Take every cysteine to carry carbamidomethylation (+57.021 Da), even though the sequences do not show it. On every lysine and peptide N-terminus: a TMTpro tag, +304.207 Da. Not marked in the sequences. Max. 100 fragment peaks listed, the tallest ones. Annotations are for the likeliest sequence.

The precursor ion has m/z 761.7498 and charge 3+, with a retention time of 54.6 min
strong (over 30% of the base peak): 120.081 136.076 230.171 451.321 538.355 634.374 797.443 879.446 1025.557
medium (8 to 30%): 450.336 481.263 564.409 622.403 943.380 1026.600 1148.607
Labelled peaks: y1 451.321, y2 538.355, b3 634.374, b4 797.443, b6 1025.557, F immonium 120.081, Y immonium 136.076
Likeliest peptide: SLEYLDLSFNQMSK (good)
Mods: only the fixed ones
Chemical formula: C90[13C]14H165N19[15N]4O31S
Precursor mass error: +7.1 ppm
Intensity explained: 64%
Neutral mass: 2282.228 Da
Order not shown by the fragments: S1-E3, L5-D6, L7-M12

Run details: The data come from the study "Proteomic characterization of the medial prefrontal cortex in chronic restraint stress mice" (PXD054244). The specimen is from Mus musculus. Cleaved with trypsin. The measurements were made on Orbitrap Fusion Lumos.